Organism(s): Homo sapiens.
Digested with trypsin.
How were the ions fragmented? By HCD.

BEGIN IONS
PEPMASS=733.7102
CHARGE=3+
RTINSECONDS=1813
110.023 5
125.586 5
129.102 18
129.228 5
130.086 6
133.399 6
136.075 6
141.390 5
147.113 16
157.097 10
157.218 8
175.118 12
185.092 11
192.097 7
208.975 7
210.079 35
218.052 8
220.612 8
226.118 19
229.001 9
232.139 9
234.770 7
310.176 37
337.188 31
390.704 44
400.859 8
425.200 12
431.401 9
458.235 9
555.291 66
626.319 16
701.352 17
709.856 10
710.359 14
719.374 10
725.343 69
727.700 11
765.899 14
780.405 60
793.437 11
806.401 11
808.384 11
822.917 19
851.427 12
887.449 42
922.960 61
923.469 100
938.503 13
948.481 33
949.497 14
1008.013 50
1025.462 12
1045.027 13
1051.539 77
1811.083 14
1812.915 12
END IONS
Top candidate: [Acetyl]-PSKAENLRPSEPAPQPPEGR
Probability correct: 60%
Lower-ranked matches: PSK[Acetyl]AENLRPSEPAPQPPEGR (35%)
The peaks do not settle the modification site.
Neutral mass: 2198.109 Da
What each peak is for the first candidate:
175.118	y1
232.139	y2
458.235	y4
555.291	y5
780.405	y7
390.704	y7(2+)
851.427	y8
948.481	y9
765.899	y14(2+)
887.449	y16(2+)
922.960	y17(2+)
938.503	b8
626.319	b11(2+)
710.359	b13(2+)
822.917	b15(2+)
337.188	b3-H2O
701.352	b13-H2O(2+)
727.700	parent-H2O(3+)
157.097	internal PS-CO
185.092	internal PS
226.118	internal PQ
923.469	y17(2+) isotope